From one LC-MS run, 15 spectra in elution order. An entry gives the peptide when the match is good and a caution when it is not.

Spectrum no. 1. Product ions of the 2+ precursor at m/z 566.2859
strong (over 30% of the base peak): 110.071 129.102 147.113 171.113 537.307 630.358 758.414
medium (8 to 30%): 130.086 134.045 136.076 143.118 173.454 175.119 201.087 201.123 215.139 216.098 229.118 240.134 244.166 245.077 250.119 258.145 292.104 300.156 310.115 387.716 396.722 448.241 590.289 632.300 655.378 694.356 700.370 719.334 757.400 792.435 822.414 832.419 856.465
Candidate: VAELSGGN(deam)QQK 75%; alternatively VAELSGGNQ(deam)QK 10%; alternatively VAELSGGNQQ(deam)K 10%
Matched peaks for the first candidate:
  129.102 y1-H2O
  130.086 y1-NH3
  143.118 a2
  147.113 y1
  171.113 b2
  258.145 y2-NH3
  300.156 b3
  632.300 y6
  719.334 y7
  832.419 y8

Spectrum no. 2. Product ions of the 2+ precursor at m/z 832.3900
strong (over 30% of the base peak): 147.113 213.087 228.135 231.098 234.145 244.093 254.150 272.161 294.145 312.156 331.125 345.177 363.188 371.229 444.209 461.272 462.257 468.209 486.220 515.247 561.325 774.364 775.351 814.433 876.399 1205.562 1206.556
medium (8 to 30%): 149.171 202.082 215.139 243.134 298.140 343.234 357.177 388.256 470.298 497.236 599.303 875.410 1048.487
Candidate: ETVQGTTATPEASEN(deam)K 85%
Bonds covered: 7 of 15; Order not fixed by the main ion series: E1-T2, V3-Q4, T7-A8, P10-N15
Matched peaks:
  147.113 y1
  213.087 b2-H2O
  231.098 b2
  298.140 int(PEA)
  312.156 b3-H2O
  497.236 b5-H2O
  515.247 b5
  775.351 y7
  876.399 y8
  1048.487 y10
  1206.556 y12

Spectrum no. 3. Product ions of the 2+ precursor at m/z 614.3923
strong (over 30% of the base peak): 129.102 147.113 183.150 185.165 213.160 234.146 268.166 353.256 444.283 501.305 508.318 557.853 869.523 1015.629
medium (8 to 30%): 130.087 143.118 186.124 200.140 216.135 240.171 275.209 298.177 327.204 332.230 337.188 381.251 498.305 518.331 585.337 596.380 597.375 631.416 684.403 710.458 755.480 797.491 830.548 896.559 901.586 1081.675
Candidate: IVNAGK(me)ISVGKK 90%
Bonds covered: 10 of 11; Order not fixed by the main ion series: G5-K6
Matched peaks:
  129.102 y1-H2O
  130.087 y1-NH3
  147.113 y1
  185.165 a2
  186.124 int(GK)
  200.140 int(GK(me))
  213.160 b2
  275.209 y2
  327.204 b3
  332.230 y3
  501.305 y5-NH3
  508.318 y10^2
  518.331 y5
  557.853 y11^2
  597.375 b6
  631.416 y6
  710.458 b7
  797.491 b8
  830.548 y8
  896.559 b9
  901.586 y9
  1015.629 y10
  1081.675 b11

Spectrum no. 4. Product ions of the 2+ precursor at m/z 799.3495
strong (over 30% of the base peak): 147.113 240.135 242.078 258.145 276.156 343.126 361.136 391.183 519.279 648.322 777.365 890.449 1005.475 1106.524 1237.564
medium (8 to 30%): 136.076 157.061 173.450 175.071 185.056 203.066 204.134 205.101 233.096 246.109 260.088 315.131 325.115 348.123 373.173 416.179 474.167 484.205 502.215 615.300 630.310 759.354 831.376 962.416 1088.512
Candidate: N(deam)SGTMTDIEEKDEK 98%
Bonds covered: 12 of 13; Order not fixed by the main ion series: N1-S2
Matched peaks:
  147.113 y1
  175.071 a2
  185.056 b2-H2O
  203.066 b2
  205.101 int(TM-CO)
  233.096 int(TM)
  242.078 b3-H2O
  246.109 int(SGT)
  258.145 y2-H2O
  260.088 b3
  276.156 y2
  343.126 b4-H2O
  348.123 int(MTD)
  361.136 b4
  373.173 y3-H2O
  391.183 y3
  474.167 b5-H2O
  502.215 int(EEKD)
  519.279 y4
  630.310 y5-H2O
  648.322 y5
  759.354 y6-H2O
  777.365 y6
  890.449 y7
  1005.475 y8
  1088.512 y9-H2O
  1106.524 y9
  1237.564 y10

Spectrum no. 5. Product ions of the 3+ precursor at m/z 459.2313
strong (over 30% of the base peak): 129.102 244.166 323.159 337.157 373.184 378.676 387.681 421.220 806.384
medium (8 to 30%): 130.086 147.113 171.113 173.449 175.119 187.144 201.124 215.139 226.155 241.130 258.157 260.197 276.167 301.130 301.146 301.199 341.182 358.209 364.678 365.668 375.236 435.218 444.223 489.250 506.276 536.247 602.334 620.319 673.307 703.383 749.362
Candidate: TRN(deam)YHTLMNPK 99%
Bonds covered: 9 of 10; Order not fixed by the main ion series: T1-R2
Matched peaks:
  129.102 y1-H2O
  130.086 y1-NH3
  147.113 y1
  187.144 int(TL-CO)
  215.139 int(TL)
  226.155 y2-H2O
  241.130 b2-NH3
  244.166 y2
  258.157 b2
  301.130 int(YH)
  337.157 b5^2
  341.182 y3-NH3
  358.209 y3
  373.184 b3
  378.676 b6-H2O^2
  387.681 b6^2
  435.218 b7-H2O^2
  444.223 b7^2
  489.250 y4
  536.247 b4
  602.334 y5
  673.307 b5
  703.383 y6

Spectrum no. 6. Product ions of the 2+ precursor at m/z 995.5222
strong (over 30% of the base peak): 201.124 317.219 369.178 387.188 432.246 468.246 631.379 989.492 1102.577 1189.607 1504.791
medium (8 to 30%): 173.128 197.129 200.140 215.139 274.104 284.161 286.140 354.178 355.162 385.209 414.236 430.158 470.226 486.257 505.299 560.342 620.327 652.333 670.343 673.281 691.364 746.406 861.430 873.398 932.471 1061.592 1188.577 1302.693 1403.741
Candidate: GDITVTTLSLGGEDAKN(deam)GLK 98%
Bonds covered: 14 of 19; Order not fixed by the main ion series: G1-I3, G12-E13, G18-K20
Matched peaks:
  173.128 int(TV-CO)
  197.129 int(IT-H2O)
  200.140 int(AK)
  201.124 int(TV)
  215.139 int(IT)
  286.140 b3
  317.219 y3
  369.178 b4-H2O
  387.188 b4
  414.236 y4-H2O
  432.246 y4
  468.246 b5-H2O
  486.257 b5
  560.342 y5
  631.379 y6
  670.343 b7-H2O
  746.406 y7
  932.471 y9
  989.492 y10
  1102.577 y11
  1189.607 y12
  1302.693 y13
  1403.741 y14
  1504.791 y15

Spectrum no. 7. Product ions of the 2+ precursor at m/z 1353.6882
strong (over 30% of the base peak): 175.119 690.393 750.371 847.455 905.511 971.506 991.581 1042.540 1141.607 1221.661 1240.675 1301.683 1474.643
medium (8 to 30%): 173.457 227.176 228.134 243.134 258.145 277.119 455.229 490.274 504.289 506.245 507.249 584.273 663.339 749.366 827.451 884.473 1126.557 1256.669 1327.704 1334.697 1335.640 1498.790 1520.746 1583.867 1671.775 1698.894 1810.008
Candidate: KYLENMTQDQ(deam)TLVVASGHPTGLFR 65%; alternatively KYLENMTQDQTLVVASGHPTGLFR as its M+1 isotope 20%
Matched peaks for the first candidate:
  175.119 y1
  258.145 int(VAS)
  690.393 y6
  827.451 y7
  884.473 y8
  971.506 y9
  1042.540 y10
  1141.607 y11
  1240.675 y12
  1583.867 y15
  1698.894 y16

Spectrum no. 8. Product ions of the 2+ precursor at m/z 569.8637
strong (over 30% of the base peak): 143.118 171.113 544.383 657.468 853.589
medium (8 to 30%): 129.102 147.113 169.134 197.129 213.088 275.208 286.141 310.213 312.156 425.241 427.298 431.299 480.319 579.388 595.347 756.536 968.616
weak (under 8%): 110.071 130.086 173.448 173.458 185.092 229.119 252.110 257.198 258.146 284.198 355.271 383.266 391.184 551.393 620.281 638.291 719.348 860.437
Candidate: GIDPVILGVKK 99%
Bonds covered: 8 of 10; Specificity: one end was not made by the enzyme; Order not fixed by the main ion series: G1-I2, G8-V9
Matched peaks:
  129.102 y1-H2O
  130.086 y1-NH3
  143.118 a2
  147.113 y1
  169.134 int(PV-CO)
  171.113 b2
  185.092 int(DP-CO)
  197.129 int(PV)
  213.088 int(DP)
  229.119 int(ID)
  257.198 y2-H2O
  258.146 a3
  275.208 y2
  284.198 int(ILG)
  286.141 b3
  310.213 int(PVI)
  312.156 int(DPV)
  383.266 int(VILG)
  425.241 int(IDPV)
  427.298 y8^2
  431.299 y4
  480.319 int(PVILG)
  544.383 y5
  579.388 int(PVILGV)
  595.347 b6
  657.468 y6
  756.536 y7
  853.589 y8
  968.616 y9

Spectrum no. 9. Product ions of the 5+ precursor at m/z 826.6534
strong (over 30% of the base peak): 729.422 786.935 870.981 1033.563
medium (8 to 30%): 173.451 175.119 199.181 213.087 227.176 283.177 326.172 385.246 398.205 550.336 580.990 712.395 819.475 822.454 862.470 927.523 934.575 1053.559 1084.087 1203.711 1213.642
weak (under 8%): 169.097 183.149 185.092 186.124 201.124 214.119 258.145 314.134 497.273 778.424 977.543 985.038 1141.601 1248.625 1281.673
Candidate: LIGTPGKPVAPATPSVNVFDTPDIPAN(deam)GQSFAQRPIIGKR as its M+1 isotope 90%
Bonds covered: 14 of 39; Order not fixed by the main ion series: G3-T4, P5-A10, P11-T13, P14-F19, G28-K39
Matched peaks:
  169.097 int(AP)
  175.119 y1
  185.092 int(PS)
  186.124 int(GK)
  199.181 a2
  213.087 int(PD)
  214.119 int(VN)
  227.176 b2
  283.177 int(PGK)
  314.134 int(DTP)
  326.172 int(PDI)
  385.246 b4
  398.205 int(PSVN)
  497.273 int(PSVNV)
  550.336 int(PGKPVA)
  580.990 y16^3
  729.422 y13^2
  778.424 y14-NH3^2
  786.935 y14^2
  822.454 y15^2
  862.470 y16-NH3^2
  870.981 y16^2
  927.523 y17^2
  934.575 b10
  985.038 y18^2
  1033.563 y19^2
  1084.087 y20^2
  1141.601 y21^2
  1203.711 b13

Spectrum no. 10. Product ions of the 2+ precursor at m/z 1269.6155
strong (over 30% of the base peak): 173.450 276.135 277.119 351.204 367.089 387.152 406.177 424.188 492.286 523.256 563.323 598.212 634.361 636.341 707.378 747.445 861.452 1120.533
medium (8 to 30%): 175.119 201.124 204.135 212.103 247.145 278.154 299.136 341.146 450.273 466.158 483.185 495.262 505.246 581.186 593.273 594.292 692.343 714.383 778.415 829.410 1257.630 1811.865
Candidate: NNNGVDIPNSFFVYQDTYVFGK 90%
Bonds covered: 7 of 21; Order not fixed by the main ion series: N1-I7, P8-V13, Y14-Q15, T17-Y18, G21-K22
Matched peaks:
  204.135 y2
  351.204 y3
  450.273 y4
  714.383 y6
  829.410 y7
  1120.533 y9
  1811.865 y15

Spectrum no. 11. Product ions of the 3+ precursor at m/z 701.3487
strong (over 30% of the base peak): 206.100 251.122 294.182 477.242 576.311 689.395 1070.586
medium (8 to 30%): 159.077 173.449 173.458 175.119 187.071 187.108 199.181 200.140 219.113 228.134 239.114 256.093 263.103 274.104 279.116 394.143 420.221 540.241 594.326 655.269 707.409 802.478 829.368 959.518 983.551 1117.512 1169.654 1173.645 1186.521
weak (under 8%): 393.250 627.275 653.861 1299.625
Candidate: MFDVSN(deam)THVSYLISNVFK 80%; alternatively MFDVSNTHVSYLISNVFK as its M+1 isotope 15%
Matched peaks for the first candidate:
  187.108 int(VS)
  239.114 int(TH)
  251.122 a2
  263.103 int(FD)
  279.116 b2
  294.182 y2
  393.250 y3
  394.143 b3
  576.311 y5-H2O
  594.326 y5
  653.861 y11^2
  689.395 y6-H2O
  707.409 y6
  802.478 y7-H2O
  983.551 y8
  1070.586 y9
  1169.654 y10

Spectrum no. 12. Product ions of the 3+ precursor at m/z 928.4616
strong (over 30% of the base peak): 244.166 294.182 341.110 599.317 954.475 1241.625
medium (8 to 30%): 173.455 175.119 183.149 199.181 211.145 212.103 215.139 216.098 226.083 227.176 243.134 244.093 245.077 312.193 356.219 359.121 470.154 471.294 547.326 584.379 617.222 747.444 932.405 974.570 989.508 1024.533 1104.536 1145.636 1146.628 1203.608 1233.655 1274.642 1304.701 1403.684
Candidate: ENDEFITTPITFAASGN(deam)GGLYLGGIPK 85%
Bonds covered: 10 of 26; Order not fixed by the main ion series: E1-N2, E4-A13, G16-N17, G18-L20, G23-I25, P26-K27
Matched peaks:
  183.149 int(PI-CO)
  211.145 int(PI)
  215.139 int(IT)
  216.098 a2
  226.083 b2-H2O
  244.093 b2
  244.166 y2
  245.077 int(DE)
  294.182 int(TPI-H2O)
  312.193 int(TPI)
  341.110 b3-H2O
  359.121 b3
  470.154 b4-H2O
  471.294 y5
  584.379 y6
  617.222 b5-H2O
  747.444 y7
  932.405 b8-H2O
  974.570 y10
  1146.628 y12
  1233.655 y13
  1304.701 y14

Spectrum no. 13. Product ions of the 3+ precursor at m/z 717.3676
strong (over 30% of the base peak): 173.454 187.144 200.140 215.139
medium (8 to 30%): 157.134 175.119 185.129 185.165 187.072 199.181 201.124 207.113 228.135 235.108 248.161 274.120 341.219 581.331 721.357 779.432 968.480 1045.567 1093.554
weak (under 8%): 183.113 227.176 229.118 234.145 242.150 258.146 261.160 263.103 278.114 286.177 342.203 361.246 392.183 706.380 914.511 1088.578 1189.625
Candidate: TIASTGMDALTH(cam)AIEGYITK 35%
Matched peaks:
  187.144 a2
  215.139 b2
  248.161 y2
  286.177 b3
  361.246 y3
  581.331 y5
  968.480 y18^2
  1088.578 y9
  1189.625 y10

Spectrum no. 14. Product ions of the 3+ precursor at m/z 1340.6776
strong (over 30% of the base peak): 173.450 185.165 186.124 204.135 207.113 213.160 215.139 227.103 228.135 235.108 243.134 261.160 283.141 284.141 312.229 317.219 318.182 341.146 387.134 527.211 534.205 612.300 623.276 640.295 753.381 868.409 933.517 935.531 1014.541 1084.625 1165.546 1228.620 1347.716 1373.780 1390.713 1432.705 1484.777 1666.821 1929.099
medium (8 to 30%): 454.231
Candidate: AYEQM(ox)AGFLVIPEGENILDN(deam)TVIHPESYGIAEAILGK as its M+1 isotope 25%; alternatively AYEQM(ox)AGFLVIPEGEN(deam)ILDNTVIHPESYGIAEAILGK as its M+1 isotope 25%; alternatively AYEQM(ox)AGFLVIPEGENILDNTVIHPESYGIAEAILGK as its M+2 isotope 5%
Matched peaks for the first candidate:
  186.124 y2-H2O
  204.135 y2
  207.113 a2
  235.108 b2
  317.219 y3
  318.182 int(GFL)
  527.211 int(PEGEN)
  640.295 int(PEGENI)
  1347.716 y13
  1390.713 y26^2
  1484.777 y14

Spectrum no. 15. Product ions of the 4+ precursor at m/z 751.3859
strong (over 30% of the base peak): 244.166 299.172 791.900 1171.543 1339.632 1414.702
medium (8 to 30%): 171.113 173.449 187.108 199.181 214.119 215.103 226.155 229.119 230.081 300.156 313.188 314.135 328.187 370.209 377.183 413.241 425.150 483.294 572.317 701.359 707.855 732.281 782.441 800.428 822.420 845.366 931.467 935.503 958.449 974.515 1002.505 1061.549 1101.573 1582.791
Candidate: GIQALLDAIVNYM(ox)PAPTDVAMVEGRDPK as its M+2 isotope 95%; alternatively GIQALLDAIVN(deam)YM(ox)PAPTDVAMVEGRDPK as its M+1 isotope 5%
Bonds covered: 14 of 27; Order not fixed by the main ion series: G1-I2, L6-A8, I9-M13, P14-A15, P16-D18, G24-D26, P27-K28
Matched peaks for the first candidate:
  171.113 b2
  187.108 int(DV-CO)
  214.119 int(VN)
  215.103 int(DV)
  226.155 y2-H2O
  229.119 int(LD)
  244.166 y2
  299.172 b3
  300.156 int(LDA)
  313.188 int(IQA)
  314.135 int(PTD)
  370.209 b4
  377.183 int(VNY)
  413.241 int(ALLD)
  425.150 int(NYM(ox))
  483.294 b5
  572.317 y5
  701.359 y6
  707.855 y13^2
  782.441 b8
  791.900 y15^2
  800.428 y7
  931.467 y8
  1002.505 y9
  1101.573 y10
  1414.702 y13
  1582.791 y15

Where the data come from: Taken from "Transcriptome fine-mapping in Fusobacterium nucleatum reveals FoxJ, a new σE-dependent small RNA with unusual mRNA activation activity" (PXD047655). The sample derives from Fusobacterium nucleatum subsp. nucleatum ATCC 23726. The sample: strain: ATCC 23726; material: cells; genome: NZ_CP028109.1. Proteins were subjected to digestion with trypsin. Peptides were fragmented with HCD and the spectra were recorded on Orbitrap Fusion.